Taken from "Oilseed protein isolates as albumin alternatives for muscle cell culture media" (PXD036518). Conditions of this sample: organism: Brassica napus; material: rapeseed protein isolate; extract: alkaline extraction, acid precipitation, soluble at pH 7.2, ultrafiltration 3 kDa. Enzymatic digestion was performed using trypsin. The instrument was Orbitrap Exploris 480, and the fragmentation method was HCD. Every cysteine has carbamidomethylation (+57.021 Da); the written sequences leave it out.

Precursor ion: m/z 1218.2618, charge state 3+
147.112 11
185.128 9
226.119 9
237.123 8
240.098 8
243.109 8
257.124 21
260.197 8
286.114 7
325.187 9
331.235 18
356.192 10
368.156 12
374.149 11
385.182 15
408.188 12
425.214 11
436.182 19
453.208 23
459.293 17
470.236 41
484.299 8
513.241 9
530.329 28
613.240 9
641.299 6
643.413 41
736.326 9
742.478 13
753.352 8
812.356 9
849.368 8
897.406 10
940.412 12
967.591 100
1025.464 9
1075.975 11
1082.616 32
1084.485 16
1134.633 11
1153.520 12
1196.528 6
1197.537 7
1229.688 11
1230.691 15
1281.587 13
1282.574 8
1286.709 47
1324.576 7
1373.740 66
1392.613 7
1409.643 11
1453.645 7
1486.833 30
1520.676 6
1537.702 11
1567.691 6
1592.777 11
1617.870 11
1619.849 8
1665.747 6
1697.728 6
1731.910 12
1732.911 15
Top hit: LAGNNPQ(+0.98)GGSQQQQQQQQNMLSGFDPQVLAQALK
ID confidence: high
Modifications: deamidation on Q7; Precursor mass error: -1.8 ppm; Explained intensity: 78%; Order not fixed by the main ion series: L1-A2, G3-N4, P6-G8, G9-S10, P26-Q27
Peak annotations:
967.591	y9
1373.740	y13
1286.709	y12
643.413	y6
470.236	b5
1082.616	y10
1486.833	y14
530.329	y5
453.208	b5-NH3
257.124	internal QQ
331.235	y3
459.293	y4
385.182	internal QQQ
1230.691	y11 iso1
1732.911	y16 iso1
742.478	y7
1281.587	b13
1153.520	b12
1731.910	y16
1229.688	y11
147.112	y1
1409.643	b14
374.149	internal QNM
1537.702	b15
1617.870	y15
897.406	b10
356.192	b4
185.128	b2
226.119	internal PQ
513.241	internal QQQQ
736.326	b8-NH3
325.187	internal PQV
1025.464	b11
753.352	b8
484.299	y9^2
260.197	y2
243.109	internal QN
286.114	internal GNN
1392.613	b14-NH3
1665.747	b16
1520.676	b15-NH3